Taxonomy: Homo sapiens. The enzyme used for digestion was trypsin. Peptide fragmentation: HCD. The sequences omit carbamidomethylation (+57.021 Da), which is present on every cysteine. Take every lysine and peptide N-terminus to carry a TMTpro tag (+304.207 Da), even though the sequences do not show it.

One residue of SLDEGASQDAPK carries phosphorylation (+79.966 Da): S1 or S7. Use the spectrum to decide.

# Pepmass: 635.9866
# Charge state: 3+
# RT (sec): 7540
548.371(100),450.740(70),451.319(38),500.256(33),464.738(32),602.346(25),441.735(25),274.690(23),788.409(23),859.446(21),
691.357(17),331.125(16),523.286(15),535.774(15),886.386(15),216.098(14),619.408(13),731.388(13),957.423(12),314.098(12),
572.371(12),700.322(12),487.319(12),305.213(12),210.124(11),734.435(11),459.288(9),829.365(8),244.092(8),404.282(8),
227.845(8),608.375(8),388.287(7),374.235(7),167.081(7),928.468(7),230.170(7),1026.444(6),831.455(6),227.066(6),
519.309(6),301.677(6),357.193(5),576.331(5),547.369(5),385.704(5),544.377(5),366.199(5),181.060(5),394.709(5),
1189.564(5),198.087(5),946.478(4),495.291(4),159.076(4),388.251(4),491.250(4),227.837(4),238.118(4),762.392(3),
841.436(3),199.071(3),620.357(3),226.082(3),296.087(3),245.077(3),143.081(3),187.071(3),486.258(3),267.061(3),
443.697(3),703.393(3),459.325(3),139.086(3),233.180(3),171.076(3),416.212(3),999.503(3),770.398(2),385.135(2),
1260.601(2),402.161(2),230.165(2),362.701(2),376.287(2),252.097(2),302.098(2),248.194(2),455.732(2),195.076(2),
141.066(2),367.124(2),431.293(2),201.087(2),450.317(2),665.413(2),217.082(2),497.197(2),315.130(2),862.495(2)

The answer is S1, corresponding to S[Phospho]LDEGASQDAPK. Supporting ion data: b3 at 700.322, b5 at 886.386 and b6 at 957.423. Fit: S1, not S7.

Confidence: near certain
Identified fragments: 198.087 [int GAS-H2O]; 216.098 [int GAS]; 274.690 [y2++]; 302.098 [int DEG]; 305.213 [intact tag]; 315.130 [int QDA]; 331.125 [int SQD]; 402.161 [int ASQD]; 451.319 [y1]; 487.319 [b2-H3PO4]; 548.371 [y2]; 602.346 [b3-H3PO4]; 619.408 [y3]; 700.322 [b3]; 731.388 [b4-H3PO4]; 734.435 [y4]; 788.409 [b5-H3PO4]; 829.365 [b4]; 859.446 [b6-H3PO4]; 862.495 [y5]; 886.386 [b5]; 946.478 [b7-H3PO4]; 957.423 [b6]; 1026.444 [b7-H2O]; 1189.564 [b9-H3PO4]; 1260.601 [b10-H3PO4]